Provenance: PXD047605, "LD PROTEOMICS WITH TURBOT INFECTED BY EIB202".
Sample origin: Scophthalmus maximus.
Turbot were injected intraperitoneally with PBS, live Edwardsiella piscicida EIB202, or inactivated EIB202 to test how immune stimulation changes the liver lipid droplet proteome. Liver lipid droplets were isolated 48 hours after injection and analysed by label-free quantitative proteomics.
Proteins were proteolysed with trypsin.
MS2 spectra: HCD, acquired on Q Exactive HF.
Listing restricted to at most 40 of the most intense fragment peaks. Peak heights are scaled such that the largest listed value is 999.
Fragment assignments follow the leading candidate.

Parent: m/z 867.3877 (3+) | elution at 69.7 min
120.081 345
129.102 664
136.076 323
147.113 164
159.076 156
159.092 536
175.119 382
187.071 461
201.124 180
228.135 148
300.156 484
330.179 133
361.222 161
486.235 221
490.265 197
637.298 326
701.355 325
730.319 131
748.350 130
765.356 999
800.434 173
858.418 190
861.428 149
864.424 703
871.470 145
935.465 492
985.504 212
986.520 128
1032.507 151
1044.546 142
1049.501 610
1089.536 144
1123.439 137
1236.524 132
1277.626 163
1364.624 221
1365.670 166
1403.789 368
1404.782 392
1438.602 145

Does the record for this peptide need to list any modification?
Yes, this peptide carries oxidation on M18.

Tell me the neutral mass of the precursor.
The value is 2599.141 Da, the product of (m/z − 1.00728) and 3.

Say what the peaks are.
175.119 y1+, 361.222 y3+, 490.265 y4+, 637.298 y5+, 765.356 y6+, 864.424 y7+, 935.465 y8+, 1049.501 y9+, 1277.626 y11+, 1364.624 y12+, 187.071 b2+, 300.156 b3+, 486.235 b4+, 1123.439 b9+, 1236.524 b10+, 701.355 y6-CH4SO+, 985.504 y9-CH4SO+, 159.076 a2+, 201.124 internal LS, 228.135 internal LN, 136.076 immonium Y, 159.092 immonium W

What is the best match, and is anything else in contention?
DALWDEYDDLSDLNAVQM(ox)ESVR
Reliability: near certain, 99%
Other candidates: -

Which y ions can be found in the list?
y1, y3, y4, y5, y6, y7, y8, y9, y11 and y12.